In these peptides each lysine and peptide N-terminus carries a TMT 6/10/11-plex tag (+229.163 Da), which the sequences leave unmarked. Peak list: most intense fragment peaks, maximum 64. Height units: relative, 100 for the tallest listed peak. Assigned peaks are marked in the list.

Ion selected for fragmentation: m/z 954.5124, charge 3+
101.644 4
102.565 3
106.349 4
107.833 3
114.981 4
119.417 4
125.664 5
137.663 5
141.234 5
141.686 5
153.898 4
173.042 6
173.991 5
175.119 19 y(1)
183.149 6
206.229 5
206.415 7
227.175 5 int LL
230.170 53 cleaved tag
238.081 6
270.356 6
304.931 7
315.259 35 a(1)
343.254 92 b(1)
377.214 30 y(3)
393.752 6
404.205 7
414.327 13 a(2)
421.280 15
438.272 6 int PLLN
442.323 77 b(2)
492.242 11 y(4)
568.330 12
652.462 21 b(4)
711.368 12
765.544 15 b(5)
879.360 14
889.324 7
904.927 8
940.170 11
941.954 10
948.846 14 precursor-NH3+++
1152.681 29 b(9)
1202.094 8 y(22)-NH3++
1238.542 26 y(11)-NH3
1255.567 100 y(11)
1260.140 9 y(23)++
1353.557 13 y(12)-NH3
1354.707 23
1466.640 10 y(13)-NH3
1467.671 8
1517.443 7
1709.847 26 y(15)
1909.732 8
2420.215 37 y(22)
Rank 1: LVPLLNTGDIIIDGGNSEYRDTTR
Estimated confidence: probable
Monoisotopic mass: 2860.5133 Da
Explained intensity: 73%
Cleavages seen: 9 of 23
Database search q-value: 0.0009
Organism: Canis lupus

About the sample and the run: The sample originates from Canis lupus familiaris. Sample details: strain: MDCK-II. Digestion protease: trypsin. The peptides were measured on Orbitrap Fusion Lumos.